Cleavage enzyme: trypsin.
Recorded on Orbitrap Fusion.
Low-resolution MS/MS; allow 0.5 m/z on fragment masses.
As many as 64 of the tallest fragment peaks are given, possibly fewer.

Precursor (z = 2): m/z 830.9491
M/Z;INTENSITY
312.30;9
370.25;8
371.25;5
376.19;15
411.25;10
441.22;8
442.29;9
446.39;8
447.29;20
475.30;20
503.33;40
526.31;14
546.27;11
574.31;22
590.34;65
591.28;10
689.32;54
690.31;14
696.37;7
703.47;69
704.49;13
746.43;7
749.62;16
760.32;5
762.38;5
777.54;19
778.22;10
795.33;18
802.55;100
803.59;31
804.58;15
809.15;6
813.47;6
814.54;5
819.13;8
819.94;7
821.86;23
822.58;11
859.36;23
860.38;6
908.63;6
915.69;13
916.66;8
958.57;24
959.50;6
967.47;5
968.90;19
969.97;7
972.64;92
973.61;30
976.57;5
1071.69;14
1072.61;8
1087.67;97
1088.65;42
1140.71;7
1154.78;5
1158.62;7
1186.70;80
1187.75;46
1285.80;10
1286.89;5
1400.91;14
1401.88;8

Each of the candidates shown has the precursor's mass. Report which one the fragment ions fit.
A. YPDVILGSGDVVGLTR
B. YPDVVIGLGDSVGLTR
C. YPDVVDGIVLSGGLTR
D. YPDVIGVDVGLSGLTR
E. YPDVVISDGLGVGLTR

The answer is C.

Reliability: very strong, 99%
Fragment matches: 446.39 y4, 503.33 y5, 590.34 y6, 703.47 y7, 802.55 y8, 915.69 y9, 972.64 y10, 1087.67 y11, 1186.70 y12, 1285.80 y13, 1400.91 y14, 749.62 y15(2+), 376.19 b3, 475.30 b4, 574.31 b5, 689.32 b6, 746.43 b7, 859.36 b8, 958.57 b9, 1071.69 b10, 1158.62 b11, 1140.71 b11-H2O, 447.29 a4, 546.27 a5, 821.86 precursor-H2O(2+), 591.28 y6 isotope, 690.31 b6 isotope, 704.49 y7 isotope, 803.59 y8 isotope, 860.38 b8 isotope, 916.66 y9 isotope, 959.50 b9 isotope, 973.61 y10 isotope, 1072.61 b10 isotope, 1088.65 y11 isotope, 1187.75 y12 isotope, 1286.89 y13 isotope, 1401.88 y14 isotope